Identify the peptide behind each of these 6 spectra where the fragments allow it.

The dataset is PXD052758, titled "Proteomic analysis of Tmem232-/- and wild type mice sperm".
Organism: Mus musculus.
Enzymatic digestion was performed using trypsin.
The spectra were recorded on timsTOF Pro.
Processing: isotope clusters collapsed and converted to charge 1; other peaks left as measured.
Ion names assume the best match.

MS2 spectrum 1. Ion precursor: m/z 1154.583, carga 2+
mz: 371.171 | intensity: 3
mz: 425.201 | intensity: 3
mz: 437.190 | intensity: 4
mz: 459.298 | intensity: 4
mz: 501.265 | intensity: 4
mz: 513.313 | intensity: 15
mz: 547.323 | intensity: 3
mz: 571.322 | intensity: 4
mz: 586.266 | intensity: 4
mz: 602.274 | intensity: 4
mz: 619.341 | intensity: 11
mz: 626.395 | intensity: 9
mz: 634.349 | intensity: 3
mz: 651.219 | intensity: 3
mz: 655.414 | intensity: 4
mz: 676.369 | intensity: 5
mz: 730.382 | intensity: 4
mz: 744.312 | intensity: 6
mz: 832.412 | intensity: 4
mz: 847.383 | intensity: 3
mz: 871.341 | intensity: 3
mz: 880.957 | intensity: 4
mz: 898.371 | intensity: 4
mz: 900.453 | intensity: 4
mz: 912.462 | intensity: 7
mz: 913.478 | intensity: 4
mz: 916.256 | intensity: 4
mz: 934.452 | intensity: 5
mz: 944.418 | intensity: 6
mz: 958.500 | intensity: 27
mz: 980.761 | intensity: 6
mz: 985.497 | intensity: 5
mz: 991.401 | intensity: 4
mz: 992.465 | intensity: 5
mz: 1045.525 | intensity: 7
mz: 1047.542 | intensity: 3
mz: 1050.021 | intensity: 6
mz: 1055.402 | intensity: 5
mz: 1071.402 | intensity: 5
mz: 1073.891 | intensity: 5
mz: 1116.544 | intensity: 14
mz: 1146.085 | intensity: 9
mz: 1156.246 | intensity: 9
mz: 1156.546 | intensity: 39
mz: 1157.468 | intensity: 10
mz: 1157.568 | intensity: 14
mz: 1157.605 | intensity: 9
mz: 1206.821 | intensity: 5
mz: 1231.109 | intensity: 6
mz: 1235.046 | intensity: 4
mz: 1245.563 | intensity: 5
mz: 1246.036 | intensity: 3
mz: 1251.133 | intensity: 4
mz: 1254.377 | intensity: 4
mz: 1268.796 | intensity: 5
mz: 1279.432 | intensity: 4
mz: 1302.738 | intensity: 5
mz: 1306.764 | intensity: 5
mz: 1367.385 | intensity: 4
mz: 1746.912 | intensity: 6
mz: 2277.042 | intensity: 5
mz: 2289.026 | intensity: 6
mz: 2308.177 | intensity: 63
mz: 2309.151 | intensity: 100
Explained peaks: 619.341: y5; 958.500: y8 +PNQ; 1045.525: y9 +S; 934.452: y16(2+); 912.462: b8; 1116.544: b10 +GF; 730.382: y6-NH3
Possible identities:
#1 LVIDQIDN(deam)GFFSPNQPDLFK: 0.65

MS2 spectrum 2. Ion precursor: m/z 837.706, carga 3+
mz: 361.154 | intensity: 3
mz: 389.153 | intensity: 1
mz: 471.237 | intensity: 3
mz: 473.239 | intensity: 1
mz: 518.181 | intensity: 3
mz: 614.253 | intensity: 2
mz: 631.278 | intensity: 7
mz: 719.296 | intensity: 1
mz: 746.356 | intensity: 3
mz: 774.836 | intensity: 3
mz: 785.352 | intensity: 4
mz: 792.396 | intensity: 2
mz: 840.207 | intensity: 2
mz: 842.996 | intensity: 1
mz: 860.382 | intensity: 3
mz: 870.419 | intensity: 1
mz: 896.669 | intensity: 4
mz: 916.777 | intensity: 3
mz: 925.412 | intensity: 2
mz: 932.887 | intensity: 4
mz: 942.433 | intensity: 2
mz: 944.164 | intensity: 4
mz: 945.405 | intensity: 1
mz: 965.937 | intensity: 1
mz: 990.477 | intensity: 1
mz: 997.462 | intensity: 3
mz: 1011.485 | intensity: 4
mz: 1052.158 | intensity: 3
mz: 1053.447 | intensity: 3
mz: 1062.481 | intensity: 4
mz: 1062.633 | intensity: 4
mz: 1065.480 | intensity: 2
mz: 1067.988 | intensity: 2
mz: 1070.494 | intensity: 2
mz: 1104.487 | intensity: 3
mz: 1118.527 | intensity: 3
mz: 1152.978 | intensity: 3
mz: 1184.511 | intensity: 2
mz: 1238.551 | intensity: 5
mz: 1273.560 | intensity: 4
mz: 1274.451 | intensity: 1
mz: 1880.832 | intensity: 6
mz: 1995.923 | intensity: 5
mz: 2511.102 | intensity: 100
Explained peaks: 1238.551: y10; 1880.832: y16; 997.462: y17(2+) +I; 1118.527: y19(2+) +LE; 389.153: b3 +C(cam)DL; 631.278: b5 +EI; 945.405: b8 +QAN(deam); 1273.560: b11 +GRD; 860.382: b15(2+); 746.356: y12-H2O(2+); 965.937: b17-NH3(2+); 361.154: a3; 2511.102: precursor
Possible identities:
#1 C(cam)DLEIQAN(deam)GRDHHTADLC(cam)QEK: 0.85
#2 C(cam)DLEIQ(deam)ANGRDHHTADLC(cam)QEK: 0.05
These differ only in where the modification sits.
Elemental formula: C100H159N33O39S2 | Bond coverage: 7 of 20

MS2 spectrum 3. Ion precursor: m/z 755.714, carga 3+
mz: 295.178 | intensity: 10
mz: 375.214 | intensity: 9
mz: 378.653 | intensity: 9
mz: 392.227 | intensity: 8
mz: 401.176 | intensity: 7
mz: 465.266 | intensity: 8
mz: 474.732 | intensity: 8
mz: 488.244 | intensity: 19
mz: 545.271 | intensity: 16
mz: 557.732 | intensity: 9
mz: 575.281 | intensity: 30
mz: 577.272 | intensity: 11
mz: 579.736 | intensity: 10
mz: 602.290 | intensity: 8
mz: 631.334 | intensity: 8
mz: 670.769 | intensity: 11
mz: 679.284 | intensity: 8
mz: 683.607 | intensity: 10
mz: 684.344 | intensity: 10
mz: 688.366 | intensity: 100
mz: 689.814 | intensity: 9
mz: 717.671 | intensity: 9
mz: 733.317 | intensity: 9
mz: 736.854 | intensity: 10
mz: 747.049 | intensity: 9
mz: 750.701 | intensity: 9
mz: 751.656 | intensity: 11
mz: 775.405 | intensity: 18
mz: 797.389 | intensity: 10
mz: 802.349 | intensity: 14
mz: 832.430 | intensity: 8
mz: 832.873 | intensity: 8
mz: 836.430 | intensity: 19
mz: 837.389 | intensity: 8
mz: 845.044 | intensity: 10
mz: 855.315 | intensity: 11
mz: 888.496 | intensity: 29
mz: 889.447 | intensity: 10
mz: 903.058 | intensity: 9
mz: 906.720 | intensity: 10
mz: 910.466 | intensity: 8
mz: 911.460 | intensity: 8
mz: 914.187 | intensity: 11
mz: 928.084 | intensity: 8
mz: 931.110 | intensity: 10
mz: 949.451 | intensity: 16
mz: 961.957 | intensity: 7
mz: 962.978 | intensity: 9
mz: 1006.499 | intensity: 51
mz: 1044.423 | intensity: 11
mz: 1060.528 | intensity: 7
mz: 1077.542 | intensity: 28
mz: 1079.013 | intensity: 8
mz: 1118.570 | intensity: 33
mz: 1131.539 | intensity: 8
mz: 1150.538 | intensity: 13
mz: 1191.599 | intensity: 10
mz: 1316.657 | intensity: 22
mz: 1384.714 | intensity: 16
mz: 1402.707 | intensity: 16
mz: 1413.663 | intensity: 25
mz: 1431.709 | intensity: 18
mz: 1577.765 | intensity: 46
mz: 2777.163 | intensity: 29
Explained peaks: 488.244: y4; 575.281: y5 +S; 688.366: y6 +I; 1006.499: y9 +GNF; 1077.542: y10 +A; 577.272: b6; 775.405: b8 +VV; 888.496: b9 +I; 1316.657: b14; 1577.765: b16 +NF; 889.447: b18(2+) +IS; 1131.539: y11-NH3; 736.854: y14-H2O(2+); 836.430: y16-NH3(2+); 1413.663: b15-NH3
Possible identities:
#1 VAGHPDVVINN(deam)AAGNFISPSER: 0.50
#2 VAGHPDVVIN(deam)NAAGNFISPSER: 0.40
These differ only in where the modification sits.

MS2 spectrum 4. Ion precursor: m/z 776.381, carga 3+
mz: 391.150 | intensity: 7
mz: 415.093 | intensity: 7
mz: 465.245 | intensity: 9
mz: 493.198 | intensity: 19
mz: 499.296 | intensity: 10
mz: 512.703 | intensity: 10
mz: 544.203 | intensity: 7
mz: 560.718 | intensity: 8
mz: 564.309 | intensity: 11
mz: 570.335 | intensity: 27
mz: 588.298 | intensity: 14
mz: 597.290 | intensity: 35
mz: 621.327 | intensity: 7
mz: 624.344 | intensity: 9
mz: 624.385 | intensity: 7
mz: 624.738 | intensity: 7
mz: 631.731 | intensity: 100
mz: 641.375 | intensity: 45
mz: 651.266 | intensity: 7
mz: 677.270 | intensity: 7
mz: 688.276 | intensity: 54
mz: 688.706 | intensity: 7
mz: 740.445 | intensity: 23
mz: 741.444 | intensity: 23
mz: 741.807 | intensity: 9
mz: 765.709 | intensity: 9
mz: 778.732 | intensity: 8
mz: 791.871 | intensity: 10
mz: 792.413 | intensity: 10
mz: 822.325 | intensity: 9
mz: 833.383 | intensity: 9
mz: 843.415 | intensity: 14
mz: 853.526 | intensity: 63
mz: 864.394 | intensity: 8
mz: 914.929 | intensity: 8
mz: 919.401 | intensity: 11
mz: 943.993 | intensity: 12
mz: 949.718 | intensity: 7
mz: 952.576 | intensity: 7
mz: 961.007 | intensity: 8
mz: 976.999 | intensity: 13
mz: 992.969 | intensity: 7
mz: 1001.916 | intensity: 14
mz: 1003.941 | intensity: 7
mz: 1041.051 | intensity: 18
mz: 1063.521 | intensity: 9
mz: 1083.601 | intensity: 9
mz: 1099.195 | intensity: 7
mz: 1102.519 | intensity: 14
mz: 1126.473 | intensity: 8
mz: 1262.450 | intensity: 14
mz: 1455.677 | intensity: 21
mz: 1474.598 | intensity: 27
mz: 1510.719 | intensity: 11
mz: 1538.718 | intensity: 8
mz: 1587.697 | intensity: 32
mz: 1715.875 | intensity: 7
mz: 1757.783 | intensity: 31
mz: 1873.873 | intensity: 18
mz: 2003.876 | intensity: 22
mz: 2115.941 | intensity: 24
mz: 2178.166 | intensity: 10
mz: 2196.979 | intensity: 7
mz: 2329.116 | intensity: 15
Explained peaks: 499.296: y4; 570.335: y5 +A; 641.375: y6 +A; 740.445: y7 +V; 853.526: y8 +L; 952.576: y9 +V; 976.999: y17(2+); 1262.450: b11; 631.731: b11(2+); 688.276: b12(2+) +I; 1474.598: b13 +V; 1587.697: b14 +L; 1757.783: b16 +VA; 914.929: b17(2+) +A; 624.344: y6-NH3
Possible identities:
#1 TGSETHSDFYDIVLVAAPLNR + a sodium ion in place of a proton (+21.982 Da) (site open): 0.40

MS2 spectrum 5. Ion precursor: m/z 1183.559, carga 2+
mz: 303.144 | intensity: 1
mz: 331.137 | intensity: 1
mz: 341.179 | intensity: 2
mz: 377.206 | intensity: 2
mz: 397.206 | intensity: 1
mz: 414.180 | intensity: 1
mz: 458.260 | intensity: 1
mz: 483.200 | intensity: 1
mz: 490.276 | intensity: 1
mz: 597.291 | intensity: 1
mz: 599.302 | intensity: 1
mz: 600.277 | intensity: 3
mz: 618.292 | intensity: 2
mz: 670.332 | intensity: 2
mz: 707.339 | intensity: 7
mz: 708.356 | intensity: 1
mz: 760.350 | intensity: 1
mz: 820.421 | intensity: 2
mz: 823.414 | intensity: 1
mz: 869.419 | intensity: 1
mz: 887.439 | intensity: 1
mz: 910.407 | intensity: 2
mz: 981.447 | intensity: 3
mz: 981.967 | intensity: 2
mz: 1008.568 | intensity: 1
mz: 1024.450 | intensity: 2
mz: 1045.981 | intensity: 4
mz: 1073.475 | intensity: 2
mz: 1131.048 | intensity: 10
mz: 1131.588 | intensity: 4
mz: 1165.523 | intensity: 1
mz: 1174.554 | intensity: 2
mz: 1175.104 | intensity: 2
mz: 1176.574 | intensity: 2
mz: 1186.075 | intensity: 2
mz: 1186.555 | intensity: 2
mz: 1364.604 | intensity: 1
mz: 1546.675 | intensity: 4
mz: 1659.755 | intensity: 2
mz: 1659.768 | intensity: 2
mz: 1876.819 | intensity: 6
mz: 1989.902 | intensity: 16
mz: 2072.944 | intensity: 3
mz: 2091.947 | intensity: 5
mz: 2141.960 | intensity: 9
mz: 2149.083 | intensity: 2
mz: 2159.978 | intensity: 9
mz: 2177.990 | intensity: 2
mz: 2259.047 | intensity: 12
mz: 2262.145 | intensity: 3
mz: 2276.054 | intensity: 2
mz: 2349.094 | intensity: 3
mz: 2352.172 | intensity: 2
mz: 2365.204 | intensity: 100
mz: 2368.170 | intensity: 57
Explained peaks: 377.206: y4; 707.339: y7 +C(cam)GI; 820.421: y8 +I; 670.332: b6; 1546.675: b13; 1659.768: b14 +I; 910.407: b15(2+) +C(cam); 1876.819: b16 +G; 1989.902: b17 +I; 1045.981: b18(2+) +T; 2177.990: b19 +S; 2072.944: b18-H2O; 2159.978: b19-H2O; 2259.047: b20-H2O; 1174.554: precursor-H2O(2+)
Possible identities:
#1 ADQELLM(ox)YSHDNIIC(cam)GITSVA: 0.90
Elemental formula: C100H160N26O36S2 | Bond coverage: 8 of 20 | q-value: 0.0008

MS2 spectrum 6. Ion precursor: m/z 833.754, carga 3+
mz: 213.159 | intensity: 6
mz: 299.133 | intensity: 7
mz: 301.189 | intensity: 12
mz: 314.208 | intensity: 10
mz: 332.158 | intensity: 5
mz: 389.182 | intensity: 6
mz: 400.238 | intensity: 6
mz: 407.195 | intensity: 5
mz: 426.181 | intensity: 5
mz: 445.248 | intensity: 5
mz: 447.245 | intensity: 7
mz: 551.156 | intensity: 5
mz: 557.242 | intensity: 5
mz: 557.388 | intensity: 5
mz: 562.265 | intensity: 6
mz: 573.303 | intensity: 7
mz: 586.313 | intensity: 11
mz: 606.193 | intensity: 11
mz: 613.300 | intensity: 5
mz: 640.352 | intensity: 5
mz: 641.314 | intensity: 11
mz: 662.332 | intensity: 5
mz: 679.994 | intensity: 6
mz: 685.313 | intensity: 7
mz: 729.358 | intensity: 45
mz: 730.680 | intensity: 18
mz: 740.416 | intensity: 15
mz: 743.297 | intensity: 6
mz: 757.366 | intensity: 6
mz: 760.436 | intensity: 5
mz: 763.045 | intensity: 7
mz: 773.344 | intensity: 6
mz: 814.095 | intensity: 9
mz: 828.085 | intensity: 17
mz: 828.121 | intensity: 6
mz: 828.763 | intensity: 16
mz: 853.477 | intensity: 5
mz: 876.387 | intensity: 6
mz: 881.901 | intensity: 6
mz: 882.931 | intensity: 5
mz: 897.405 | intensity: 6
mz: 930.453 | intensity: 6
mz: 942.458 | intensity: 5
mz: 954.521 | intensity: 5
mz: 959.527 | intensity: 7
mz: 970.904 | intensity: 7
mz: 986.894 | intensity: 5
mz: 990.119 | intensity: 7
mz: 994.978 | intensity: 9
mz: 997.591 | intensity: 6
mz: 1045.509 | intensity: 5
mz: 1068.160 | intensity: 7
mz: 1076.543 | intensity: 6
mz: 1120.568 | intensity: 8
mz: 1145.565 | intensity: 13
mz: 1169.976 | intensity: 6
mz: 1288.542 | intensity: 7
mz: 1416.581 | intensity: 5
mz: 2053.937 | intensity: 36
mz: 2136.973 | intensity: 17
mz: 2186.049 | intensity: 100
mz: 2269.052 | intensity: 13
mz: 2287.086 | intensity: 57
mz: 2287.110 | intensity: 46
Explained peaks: nothing assigned
Possible identities: unidentified